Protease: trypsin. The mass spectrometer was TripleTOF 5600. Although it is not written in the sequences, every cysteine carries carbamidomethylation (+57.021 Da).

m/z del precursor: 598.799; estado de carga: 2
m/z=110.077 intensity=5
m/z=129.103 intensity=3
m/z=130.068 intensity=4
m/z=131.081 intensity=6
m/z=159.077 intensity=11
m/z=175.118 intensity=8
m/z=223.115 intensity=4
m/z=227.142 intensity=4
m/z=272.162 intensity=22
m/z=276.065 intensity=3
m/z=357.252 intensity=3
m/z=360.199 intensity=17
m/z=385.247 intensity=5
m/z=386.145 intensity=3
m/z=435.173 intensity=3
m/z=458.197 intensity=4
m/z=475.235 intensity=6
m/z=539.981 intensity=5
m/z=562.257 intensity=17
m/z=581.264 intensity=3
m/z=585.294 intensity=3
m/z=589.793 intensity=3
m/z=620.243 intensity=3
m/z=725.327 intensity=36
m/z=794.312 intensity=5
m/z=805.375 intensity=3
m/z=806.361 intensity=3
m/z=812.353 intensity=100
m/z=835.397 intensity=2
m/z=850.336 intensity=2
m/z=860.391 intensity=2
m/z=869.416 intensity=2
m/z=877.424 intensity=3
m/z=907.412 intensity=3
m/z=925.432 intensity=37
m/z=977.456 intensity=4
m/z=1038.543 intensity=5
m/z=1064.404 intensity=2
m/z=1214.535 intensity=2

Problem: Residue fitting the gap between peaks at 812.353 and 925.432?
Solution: The separation is 113.079, consistent with leucine or isoleucine (L/I) at residue mass 113.084.

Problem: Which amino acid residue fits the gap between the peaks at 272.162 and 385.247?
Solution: For a gap of 113.085, the match is leucine or isoleucine (L/I), with residue mass 113.084.

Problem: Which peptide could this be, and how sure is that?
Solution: SALLSYSDNAR 0.99

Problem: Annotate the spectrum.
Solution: 175.118 y1 +R | 360.199 y3 +NA | 475.235 y4 +D | 562.257 y5 +S | 725.327 y6 +Y | 812.353 y7 +S | 925.432 y8 +L | 159.077 b2 +SA | 272.162 b3 +L | 385.247 b4 +L | 458.197 y4-NH3 | 907.412 y8-H2O | 131.081 a2 | 357.252 a4 | 589.793 p-H2O(2+)